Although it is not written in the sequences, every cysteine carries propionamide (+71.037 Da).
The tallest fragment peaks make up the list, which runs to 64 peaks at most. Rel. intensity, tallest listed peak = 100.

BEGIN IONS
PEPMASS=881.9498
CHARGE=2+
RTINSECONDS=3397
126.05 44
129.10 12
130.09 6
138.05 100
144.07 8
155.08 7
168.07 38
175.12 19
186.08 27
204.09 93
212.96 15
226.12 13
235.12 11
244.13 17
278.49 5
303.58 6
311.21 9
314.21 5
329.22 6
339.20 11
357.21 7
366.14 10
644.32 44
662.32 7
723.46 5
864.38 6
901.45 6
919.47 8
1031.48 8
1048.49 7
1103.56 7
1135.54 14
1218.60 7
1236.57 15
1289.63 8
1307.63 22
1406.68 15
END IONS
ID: AATIVATSEGSLW(+15.99)GLDR
Conf.: 0.70
Lower-ranked matches: something unlisted, probability 0.30
Fragment ions: 175.12: y1; 662.32: y5; 919.47: y8; 1048.49: y9; 1135.54: y10; 1236.57: y11; 1307.63: y12; 1406.68: y13; 244.13: b3; 357.21: b4; 901.45: b10; 644.32: y5-H2O; 1031.48: y9-NH3; 1289.63: y12-H2O; 226.12: b3-H2O; 339.20: b4-H2O; 329.22: a4; 314.21: int(TIV)

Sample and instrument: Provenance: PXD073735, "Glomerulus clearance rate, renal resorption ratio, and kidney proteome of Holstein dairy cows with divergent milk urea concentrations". The specimen is from Bos taurus. Sample details: strain: German Holstein; material: kidney cortex and medulla; medium: total mixed ration, 15% crude protein. The sample was digested using trypsin. These spectra were measured on Q Exactive HF.